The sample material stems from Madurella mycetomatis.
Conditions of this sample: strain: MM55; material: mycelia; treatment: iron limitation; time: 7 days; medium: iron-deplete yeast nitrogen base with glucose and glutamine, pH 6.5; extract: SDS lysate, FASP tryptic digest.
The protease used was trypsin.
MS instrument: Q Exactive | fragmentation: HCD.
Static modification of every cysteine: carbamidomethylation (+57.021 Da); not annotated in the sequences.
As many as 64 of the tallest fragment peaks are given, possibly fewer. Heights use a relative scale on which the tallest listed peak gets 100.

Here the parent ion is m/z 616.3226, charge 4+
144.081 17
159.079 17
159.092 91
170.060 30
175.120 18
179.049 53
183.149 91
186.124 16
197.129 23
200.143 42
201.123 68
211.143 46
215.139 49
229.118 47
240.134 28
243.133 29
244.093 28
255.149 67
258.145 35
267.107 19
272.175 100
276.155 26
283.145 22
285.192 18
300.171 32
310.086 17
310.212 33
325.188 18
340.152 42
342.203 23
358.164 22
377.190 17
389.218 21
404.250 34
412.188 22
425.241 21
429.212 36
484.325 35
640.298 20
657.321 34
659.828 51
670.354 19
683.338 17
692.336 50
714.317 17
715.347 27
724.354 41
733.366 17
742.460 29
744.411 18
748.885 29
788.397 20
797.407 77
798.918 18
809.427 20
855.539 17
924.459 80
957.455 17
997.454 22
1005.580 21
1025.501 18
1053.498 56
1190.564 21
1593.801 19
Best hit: WLELDIVPIVMRPDDEHKEK
Certainty: 0.99
Chemical formula: C111H176N28O33S | Calculated monoisotopic mass: 2461.2675 Da | Error: -2.5 ppm | Backbone bonds with an ion: 10 of 19
Fragment ions:
272.175 a2
159.092 W immonium
797.407 y13^2+
692.336 y11^2+
340.152 internal ELD-H2O
429.212 b3
258.145 y2-H2O
404.250 y3
657.321 b5
310.212 internal IVP
300.171 b2
748.885 y12^2+
276.155 y2
342.203 internal LDI
997.454 y8
358.164 internal ELD
425.241 internal DIVP
788.397 y13-H2O^2+
670.354 y5
1593.801 y13
683.338 y11-H2O^2+